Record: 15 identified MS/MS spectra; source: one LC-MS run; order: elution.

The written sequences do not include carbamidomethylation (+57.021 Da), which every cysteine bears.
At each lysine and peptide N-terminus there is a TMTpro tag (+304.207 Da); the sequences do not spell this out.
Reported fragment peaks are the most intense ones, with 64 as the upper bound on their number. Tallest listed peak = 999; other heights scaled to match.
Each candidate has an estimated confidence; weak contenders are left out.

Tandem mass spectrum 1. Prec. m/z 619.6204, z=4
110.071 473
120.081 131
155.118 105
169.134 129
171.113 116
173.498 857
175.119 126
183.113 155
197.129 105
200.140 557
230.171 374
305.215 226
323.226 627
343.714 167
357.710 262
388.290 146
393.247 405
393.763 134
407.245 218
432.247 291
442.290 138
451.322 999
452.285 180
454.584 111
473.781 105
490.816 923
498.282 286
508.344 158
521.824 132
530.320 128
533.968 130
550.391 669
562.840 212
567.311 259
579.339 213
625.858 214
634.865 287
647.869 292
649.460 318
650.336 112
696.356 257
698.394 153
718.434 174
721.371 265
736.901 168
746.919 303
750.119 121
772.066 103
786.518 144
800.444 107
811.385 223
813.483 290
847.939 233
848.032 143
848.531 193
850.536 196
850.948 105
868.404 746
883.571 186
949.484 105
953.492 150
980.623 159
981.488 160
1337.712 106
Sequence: NLPPSGAVPVTGTPPHVVK (probable)
Elemental formula: C101[13C]14H189N25[15N]4O30 | Measured neutral mass: 2474.452 Da
Ion assignments:
y1	451.322
y2	550.391
y3	649.460
y4	786.518
y4++	393.763
y5	883.571
y5++	442.290
y6	980.623
y6++	490.816
y11++	718.434
b5	813.483
imm. H	110.071
intact tag	305.215

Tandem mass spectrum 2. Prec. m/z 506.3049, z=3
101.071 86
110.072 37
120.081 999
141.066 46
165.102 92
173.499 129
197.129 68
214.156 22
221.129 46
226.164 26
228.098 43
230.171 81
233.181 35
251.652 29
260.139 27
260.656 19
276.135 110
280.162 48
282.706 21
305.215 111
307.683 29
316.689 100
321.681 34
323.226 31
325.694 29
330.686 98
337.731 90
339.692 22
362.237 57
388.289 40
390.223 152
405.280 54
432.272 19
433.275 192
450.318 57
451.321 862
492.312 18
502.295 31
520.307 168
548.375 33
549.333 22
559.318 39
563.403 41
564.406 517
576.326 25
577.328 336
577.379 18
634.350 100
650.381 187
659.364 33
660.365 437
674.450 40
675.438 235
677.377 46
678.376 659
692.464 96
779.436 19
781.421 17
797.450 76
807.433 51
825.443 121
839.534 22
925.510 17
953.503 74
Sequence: GASGTFQLK (secure)
Elemental formula: C56[13C]14H115N13[15N]4O19 | Measured neutral mass: 1515.893 Da
Ion assignments:
y1	451.321
y1++	226.164
y2	564.406
y2++	282.706
y3	692.464
y4	839.534
b1	362.237
b2	433.275
b3	520.307
b4	577.328
b5	678.376
b6	825.443
b7	953.503
y3-H2O	674.450
y3-NH3	675.438
b3-H2O	502.295
b4-H2O	559.318
b5-H2O	660.365
b6-H2O	807.433
a2	405.280
a3	492.312
a4	549.333
a5	650.381
a6	797.450
a7	925.510
internal-FQ	276.135
imm. Q	101.071
imm. F	120.081
intact tag	305.215

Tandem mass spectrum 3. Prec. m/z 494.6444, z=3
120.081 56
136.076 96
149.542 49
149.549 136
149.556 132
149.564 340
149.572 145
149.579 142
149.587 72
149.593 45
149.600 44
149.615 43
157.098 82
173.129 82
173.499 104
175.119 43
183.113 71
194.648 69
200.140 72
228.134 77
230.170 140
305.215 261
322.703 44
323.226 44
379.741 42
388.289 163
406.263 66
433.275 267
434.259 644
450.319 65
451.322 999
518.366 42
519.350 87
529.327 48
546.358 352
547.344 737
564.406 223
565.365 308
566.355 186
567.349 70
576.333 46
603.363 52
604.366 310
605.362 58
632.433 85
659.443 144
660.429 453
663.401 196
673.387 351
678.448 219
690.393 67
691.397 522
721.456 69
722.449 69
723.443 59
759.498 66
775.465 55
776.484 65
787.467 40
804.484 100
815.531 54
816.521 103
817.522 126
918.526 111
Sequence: EIGSINLK (secure)
Elemental formula: C54[13C]14H118N12[15N]4O19 | Measured neutral mass: 1480.911 Da
Ion assignments:
y1	451.322
y2	564.406
y3	678.448
b1	434.259
b2	547.344
b3	604.366
b4	691.397
b5	804.484
b6	918.526
b2-H2O	529.327
b4-H2O	673.387
a1	406.263
a2	519.350
a4	663.401
a5	776.484
internal-IN-CO	200.140
internal-IN	228.134
intact tag	305.215

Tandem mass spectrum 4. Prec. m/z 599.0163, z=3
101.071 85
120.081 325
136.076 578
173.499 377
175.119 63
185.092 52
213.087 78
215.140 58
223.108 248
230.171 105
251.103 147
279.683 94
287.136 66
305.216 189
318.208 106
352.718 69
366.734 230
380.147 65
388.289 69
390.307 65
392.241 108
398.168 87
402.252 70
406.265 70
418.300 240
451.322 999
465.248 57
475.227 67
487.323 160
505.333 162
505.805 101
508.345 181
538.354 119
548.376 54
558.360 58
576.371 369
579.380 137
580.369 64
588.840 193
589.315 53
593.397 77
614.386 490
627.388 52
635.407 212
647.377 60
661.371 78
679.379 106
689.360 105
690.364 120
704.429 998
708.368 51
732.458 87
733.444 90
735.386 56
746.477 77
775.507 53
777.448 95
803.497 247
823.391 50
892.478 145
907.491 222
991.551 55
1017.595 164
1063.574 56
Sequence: CLTIDVGPPSK (probable)
Elemental formula: C67[13C]14H137N15[15N]4O23S | Measured neutral mass: 1794.027 Da
Ion assignments:
y1	451.322
y2	538.354
y3	635.407
y3++	318.208
y4	732.458
y4++	366.734
b1	465.248
b3	679.379
b5	907.491
b7	1063.574
b3-H2O	661.371
intact tag	305.216
Further peaks fit a co-eluting peptide: ISAQVVDYYK [z=3] - b2 505.333, b3 576.371, y2 614.386, b4 704.429, y3 777.448, b5 803.497, y4 892.478, y5 991.551, b7 1017.595

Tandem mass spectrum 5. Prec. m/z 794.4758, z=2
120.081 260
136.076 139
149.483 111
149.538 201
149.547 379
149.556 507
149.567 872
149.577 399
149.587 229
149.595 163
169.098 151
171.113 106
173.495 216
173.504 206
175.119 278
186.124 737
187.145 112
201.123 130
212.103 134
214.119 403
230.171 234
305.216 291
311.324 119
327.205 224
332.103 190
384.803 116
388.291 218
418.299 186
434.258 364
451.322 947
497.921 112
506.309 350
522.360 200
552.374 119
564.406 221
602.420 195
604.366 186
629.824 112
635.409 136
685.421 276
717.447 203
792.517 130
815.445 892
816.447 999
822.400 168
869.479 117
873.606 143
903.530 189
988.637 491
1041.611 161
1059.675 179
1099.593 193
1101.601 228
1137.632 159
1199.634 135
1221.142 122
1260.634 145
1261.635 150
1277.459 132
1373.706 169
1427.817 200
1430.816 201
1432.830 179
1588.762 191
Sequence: EIGLWYAK (secure)
Elemental formula: C64[13C]14H120N12[15N]4O18 | Measured neutral mass: 1586.937 Da
Ion assignments:
y1	451.322
y2	522.360
y3	685.421
y6	1041.611
b1	434.258
b3	604.366
b4	717.447
b5	903.530
b7	1137.632
imm. Y	136.076
intact tag	305.216

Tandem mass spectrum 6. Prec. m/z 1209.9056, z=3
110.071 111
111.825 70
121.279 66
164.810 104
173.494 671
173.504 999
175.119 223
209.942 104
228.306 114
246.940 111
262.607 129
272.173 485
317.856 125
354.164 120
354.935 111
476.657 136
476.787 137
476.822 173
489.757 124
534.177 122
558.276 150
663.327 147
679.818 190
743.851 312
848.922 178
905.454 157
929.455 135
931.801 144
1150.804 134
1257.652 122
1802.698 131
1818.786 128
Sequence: DQDFPAHENQPLLLTSGCQENPQEWVDR (probable)
Elemental formula: C150[13C]7H236N42[15N]2O53S | Measured neutral mass: 3626.695 Da
Ion assignments:
y1	175.119
y7	929.455
y15	1818.786
b3	663.327
b7++	558.276
b9++	679.818
b10++	743.851
b12++	848.922
b13++	905.454
imm. H	110.071

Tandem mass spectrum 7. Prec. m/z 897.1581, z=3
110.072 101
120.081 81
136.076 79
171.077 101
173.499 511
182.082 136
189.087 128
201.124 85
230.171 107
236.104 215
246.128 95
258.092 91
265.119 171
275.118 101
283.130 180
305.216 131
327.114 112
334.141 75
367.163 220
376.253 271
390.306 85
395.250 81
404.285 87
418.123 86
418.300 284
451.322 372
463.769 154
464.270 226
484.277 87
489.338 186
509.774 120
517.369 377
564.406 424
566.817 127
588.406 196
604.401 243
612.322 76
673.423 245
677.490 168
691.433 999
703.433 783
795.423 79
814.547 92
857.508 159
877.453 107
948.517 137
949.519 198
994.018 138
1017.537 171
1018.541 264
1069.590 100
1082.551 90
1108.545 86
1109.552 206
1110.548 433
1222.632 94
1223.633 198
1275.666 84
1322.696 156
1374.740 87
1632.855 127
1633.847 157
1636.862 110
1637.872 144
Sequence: ALVDPGPDFVVCDEGHILK (secure)
Elemental formula: C109[13C]14H195N25[15N]4O35S | Measured neutral mass: 2688.452 Da
Ion assignments:
y1	451.322
y2	564.406
y3	677.490
y4	814.547
y8	1275.666
y9	1374.740
y15++	994.018
b1	376.253
b2	489.338
b3	588.406
b4	703.433
b6	857.508
b8	1069.590
internal-DPGP	367.163
imm. H	110.072
imm. F	120.081
intact tag	305.216

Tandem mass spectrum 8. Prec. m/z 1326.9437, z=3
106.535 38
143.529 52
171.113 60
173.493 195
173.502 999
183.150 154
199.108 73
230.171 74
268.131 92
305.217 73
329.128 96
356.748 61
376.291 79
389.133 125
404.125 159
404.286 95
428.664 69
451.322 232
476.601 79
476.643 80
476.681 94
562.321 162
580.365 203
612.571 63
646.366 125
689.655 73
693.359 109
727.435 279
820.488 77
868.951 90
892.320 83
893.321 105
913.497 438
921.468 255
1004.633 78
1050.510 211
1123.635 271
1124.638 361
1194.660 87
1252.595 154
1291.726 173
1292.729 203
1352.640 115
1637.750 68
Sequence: VCELDESNTPMCVCQDPTSCPAPIGEFEK (probable)
Elemental formula: C154[13C]14H266N38[15N]4O58S5 | Measured neutral mass: 3977.809 Da
Ion assignments:
y1	451.322
y2	580.365
y3	727.435
y5	913.497
y7	1123.635
y7++	562.321
y9	1291.726
y9++	646.366
y13++	868.951
b1	404.286
b3	693.359
b5	921.468
b6	1050.510
b9	1352.640
a1	376.291
internal-IG	171.113
internal-TP	199.108
internal-CPA	329.128
internal-PMC	389.133
internal-CQD	404.125
intact tag	305.217
y7 13C	1124.638
y9 13C	1292.729

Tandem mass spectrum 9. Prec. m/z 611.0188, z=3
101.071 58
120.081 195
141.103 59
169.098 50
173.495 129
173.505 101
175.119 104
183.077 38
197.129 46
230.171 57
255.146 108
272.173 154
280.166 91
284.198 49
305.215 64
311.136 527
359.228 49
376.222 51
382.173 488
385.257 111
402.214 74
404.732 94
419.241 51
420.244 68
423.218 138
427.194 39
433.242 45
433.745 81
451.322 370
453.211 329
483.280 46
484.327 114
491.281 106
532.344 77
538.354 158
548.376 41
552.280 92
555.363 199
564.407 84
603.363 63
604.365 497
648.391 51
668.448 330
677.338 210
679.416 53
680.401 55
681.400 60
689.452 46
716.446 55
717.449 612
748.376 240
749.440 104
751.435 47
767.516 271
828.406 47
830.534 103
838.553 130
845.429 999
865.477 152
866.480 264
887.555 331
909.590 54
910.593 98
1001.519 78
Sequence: DALLLGVPAGSNPFR (probable)
Elemental formula: C77[13C]7H136N20[15N]2O23 | Measured neutral mass: 1830.035 Da
Ion assignments:
y1	175.119
y3	419.241
y6	677.338
y7	748.376
y8	845.429
y8++	423.218
y10	1001.519
b1	420.244
b2	491.281
b3	604.365
b4	717.449
b5	830.534
b6	887.555
y3-NH3	402.214
y8-NH3	828.406
a4	689.452
internal-LLG	284.198
internal-PAGSN	427.194
imm. F	120.081
intact tag	305.215

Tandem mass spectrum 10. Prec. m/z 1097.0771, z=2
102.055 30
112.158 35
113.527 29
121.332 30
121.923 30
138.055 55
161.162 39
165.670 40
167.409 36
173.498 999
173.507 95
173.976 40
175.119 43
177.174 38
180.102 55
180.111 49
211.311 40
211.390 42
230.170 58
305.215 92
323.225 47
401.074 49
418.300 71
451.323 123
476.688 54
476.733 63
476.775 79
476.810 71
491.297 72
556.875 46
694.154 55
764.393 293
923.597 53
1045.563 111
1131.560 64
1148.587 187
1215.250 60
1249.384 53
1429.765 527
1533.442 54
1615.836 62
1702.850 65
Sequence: WSADPLAPGAFCTQIVR (probable)
Elemental formula: C93[13C]7H154N24[15N]2O27S | Measured neutral mass: 2192.140 Da
Ion assignments:
y1	175.119
y10	1148.587
y13	1429.765
y15	1615.836
y16	1702.850
b1	491.297
b4	764.393
b7	1045.563
y10-NH3	1131.560
intact tag	305.215

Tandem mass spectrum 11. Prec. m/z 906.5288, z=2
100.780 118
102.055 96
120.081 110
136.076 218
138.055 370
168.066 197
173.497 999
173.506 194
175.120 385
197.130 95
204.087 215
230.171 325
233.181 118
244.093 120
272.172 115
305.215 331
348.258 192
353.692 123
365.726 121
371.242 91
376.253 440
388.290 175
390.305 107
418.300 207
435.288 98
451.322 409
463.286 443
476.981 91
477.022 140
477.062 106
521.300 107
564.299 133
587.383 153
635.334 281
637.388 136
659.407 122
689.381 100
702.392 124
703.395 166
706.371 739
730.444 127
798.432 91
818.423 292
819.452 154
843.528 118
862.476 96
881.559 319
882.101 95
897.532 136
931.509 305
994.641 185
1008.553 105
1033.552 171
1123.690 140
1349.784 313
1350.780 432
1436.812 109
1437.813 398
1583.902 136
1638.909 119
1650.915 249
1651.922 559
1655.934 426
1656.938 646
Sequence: ASPEELPVVGQLLR (probable)
Elemental formula: C75[13C]7H139N19[15N]2O24 | Measured neutral mass: 1811.043 Da
Ion assignments:
y1	175.120
y8	881.559
y9	994.641
y10	1123.690
y12	1349.784
y13	1436.812
b1	376.253
b2	463.286
b4	689.381
b5	818.423
b6	931.509
a1	348.258
a2	435.288
parent-H2O++	897.532
imm. E	102.055
intact tag	305.215
y12 13C	1350.780
Further peaks fit a co-eluting peptide: SGDAAIVDMVPGKPM(ox)CVESFSDYPPLGR [z=4] - b3 564.299, b4 635.334, y6 702.392, b5 706.371, b6 819.452, b8 1033.552

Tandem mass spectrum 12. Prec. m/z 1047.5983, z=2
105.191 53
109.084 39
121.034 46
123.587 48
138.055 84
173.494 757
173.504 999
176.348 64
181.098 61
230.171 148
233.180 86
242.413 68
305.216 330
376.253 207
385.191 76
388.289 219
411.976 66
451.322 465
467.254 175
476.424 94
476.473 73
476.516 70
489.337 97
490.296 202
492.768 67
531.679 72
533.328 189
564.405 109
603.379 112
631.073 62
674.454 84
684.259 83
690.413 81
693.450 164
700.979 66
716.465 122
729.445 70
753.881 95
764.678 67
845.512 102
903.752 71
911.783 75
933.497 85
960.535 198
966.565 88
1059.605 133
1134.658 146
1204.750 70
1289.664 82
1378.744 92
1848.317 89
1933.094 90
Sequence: ANILEDVNLDELK (secure)
Elemental formula: C80[13C]14H158N18[15N]4O30 | Measured neutral mass: 2093.182 Da
Ion assignments:
y1	451.322
y2	564.405
y3	693.450
y9	1378.744
b1	376.253
b2	490.296
b3	603.379
b4	716.465
b5	845.512
b6	960.535
b7	1059.605
intact tag	305.216

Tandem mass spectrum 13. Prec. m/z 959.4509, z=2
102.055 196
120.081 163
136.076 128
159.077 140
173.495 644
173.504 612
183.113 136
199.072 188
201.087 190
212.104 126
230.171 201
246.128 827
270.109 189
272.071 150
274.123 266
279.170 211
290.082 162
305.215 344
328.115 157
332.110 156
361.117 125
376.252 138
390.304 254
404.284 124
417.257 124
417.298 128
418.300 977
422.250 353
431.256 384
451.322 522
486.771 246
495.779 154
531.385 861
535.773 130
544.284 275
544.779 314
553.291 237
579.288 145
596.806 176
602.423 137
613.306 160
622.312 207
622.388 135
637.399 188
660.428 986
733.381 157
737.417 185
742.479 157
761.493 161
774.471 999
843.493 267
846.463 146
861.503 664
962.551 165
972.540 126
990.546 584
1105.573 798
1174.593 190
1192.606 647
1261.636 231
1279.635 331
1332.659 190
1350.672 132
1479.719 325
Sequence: ILENSEDSSAECLF (probable)
Elemental formula: C75[13C]7H129N17[15N]2O31S | Measured neutral mass: 1916.887 Da
Ion assignments:
y2	279.170
b1	418.300
b2	531.385
b3	660.428
b4	774.471
b5	861.503
b6	990.546
b7	1105.573
b8	1192.606
b9	1279.635
b10	1350.672
b11	1479.719
b5-H2O	843.493
b6-H2O	972.540
b8-H2O	1174.593
b9-H2O	1261.636
b10-H2O	1332.659
a1	390.304
a6	962.551
internal-SA	159.077
internal-AE	201.087
internal-CL-CO	246.128
internal-EC-H2O	272.071
internal-CL	274.123
internal-EC	290.082
internal-SED	332.110
internal-AEC	361.117
imm. E	102.055
imm. F	120.081
intact tag	305.215

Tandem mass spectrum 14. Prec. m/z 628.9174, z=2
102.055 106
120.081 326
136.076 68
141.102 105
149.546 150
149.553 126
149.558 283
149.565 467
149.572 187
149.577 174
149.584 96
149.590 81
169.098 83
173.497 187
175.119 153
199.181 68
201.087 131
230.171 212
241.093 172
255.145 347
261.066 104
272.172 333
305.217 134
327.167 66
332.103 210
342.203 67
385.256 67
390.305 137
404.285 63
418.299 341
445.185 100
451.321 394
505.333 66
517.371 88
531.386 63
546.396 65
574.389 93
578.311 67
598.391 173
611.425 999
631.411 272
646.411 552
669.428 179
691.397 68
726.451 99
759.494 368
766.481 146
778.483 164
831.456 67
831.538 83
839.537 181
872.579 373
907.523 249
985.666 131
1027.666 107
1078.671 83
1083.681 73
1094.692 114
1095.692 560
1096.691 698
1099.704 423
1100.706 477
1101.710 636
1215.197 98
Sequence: IIDLIIPR (secure)
Elemental formula: C53[13C]7H106N12[15N]2O14 | Measured neutral mass: 1255.820 Da
Ion assignments:
y1	175.119
y2	272.172
y3	385.256
y5	611.425
y6	726.451
y7	839.537
b1	418.299
b2	531.386
b3	646.411
b4	759.494
b5	872.579
b6	985.666
y2-NH3	255.145
a1	390.305
internal-IDL	342.203
intact tag	305.217

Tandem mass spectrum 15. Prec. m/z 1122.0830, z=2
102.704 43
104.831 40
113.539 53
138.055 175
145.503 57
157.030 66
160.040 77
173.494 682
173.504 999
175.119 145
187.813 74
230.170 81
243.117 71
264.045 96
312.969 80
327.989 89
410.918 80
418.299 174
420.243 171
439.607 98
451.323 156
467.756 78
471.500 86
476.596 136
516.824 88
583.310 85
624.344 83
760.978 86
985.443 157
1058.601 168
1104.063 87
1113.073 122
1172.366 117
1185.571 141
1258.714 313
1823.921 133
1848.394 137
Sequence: DYTGEDVTPENFLAVLR (probable)
Elemental formula: C94[13C]7H156N22[15N]2O33 | Measured neutral mass: 2242.151 Da
Ion assignments:
y1	175.119
y9	1058.601
y11	1258.714
y16	1823.921
b1	420.243
b2	583.310
b6	985.443
b8	1185.571
parent-H2O++	1113.073

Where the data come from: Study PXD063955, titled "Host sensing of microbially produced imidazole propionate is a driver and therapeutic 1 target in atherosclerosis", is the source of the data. Organism: Mus musculus. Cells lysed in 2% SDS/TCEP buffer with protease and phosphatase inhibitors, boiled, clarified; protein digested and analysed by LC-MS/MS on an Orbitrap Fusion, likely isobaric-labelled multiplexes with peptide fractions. Cleaved with trypsin. Spectra were recorded on Orbitrap Fusion using HCD fragmentation.